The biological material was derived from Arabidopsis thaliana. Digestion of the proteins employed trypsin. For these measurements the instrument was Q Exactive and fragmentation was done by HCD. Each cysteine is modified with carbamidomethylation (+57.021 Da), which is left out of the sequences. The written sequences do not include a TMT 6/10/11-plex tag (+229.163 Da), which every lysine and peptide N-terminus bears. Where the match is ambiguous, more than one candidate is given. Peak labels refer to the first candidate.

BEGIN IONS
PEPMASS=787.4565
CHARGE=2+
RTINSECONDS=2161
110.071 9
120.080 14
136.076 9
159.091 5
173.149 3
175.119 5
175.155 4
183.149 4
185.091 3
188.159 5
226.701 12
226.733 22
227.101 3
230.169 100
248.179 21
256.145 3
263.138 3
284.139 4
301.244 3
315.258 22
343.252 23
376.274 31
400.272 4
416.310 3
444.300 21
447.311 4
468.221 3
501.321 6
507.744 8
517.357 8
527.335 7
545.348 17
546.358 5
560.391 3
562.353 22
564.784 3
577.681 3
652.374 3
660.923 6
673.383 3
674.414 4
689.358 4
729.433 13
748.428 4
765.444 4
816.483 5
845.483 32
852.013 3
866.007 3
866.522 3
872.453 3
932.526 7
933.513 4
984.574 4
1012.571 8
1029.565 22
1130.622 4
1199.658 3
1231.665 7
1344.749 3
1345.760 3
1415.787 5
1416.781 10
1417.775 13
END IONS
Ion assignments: whole tag at 230.17 | y4 at 845.48 | y1 at 376.27 | b1 at 343.25 | a1 at 315.26 | y6 at 1029.57 | y2 at 562.35 | b2 at 444.30 | b3 at 545.35 | b5 at 729.43 | a3 at 517.36 | b7 at 1012.57 | y8 at 1231.67 | y5 at 932.53 | b3-H2O at 527.34 | b3 M+1 at 546.36 | immonium W at 159.09 | a7 at 984.57 | y7 at 1130.62 | internal PW at 284.14 | y3 at 748.43 | a2 at 416.31 | internal PSPW at 468.22 | internal PS at 185.09 | internal PW-CO at 256.15
Best match: ITTPSPWWK (99%)
Monoisotopic mass: 1572.9070 Da; Explained intensity: 62%; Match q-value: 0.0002; Order taken from the database: none